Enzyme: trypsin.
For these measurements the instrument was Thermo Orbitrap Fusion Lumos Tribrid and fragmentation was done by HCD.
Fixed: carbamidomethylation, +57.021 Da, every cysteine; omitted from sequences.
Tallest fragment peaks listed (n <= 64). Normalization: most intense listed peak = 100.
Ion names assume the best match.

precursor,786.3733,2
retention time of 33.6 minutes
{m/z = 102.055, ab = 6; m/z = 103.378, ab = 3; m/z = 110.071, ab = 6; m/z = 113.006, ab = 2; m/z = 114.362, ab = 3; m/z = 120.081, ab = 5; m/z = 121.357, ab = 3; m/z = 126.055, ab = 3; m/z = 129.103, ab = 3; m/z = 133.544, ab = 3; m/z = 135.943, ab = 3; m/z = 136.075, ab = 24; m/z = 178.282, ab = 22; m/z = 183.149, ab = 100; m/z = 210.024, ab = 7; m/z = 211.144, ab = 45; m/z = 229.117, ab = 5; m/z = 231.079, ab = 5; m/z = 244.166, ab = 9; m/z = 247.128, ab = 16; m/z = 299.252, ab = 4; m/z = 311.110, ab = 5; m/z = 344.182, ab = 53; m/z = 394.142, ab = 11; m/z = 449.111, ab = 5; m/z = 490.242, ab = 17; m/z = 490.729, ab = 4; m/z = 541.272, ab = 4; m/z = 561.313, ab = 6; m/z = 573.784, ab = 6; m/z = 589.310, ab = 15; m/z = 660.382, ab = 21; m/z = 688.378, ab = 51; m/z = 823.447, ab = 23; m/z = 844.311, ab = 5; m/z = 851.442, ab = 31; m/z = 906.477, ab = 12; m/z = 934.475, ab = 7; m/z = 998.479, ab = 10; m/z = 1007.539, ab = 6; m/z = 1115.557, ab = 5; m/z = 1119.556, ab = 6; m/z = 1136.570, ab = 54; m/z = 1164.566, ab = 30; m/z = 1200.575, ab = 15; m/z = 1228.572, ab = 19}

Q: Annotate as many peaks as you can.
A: y2 +ID = 247.128 | y3 +P = 344.182 | b4 = 490.242 | b5 +V = 589.310 | b6 +V = 688.378 | b7 +Y = 851.442 | b8 +M(+15.99) = 998.479 | b10 +TE = 1228.572 | y2-H2O = 229.117 | b8-CH4SO = 934.475 | b10-CH4SO = 1164.566 | a5 = 561.313 | a6 = 660.382 | a7 = 823.447 | a10 = 1200.575 | imm. E = 102.055 | imm. F = 120.081 | imm. Y = 136.075

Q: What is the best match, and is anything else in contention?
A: RGFEVVYM(+15.99)TEPID, almost certain, 99%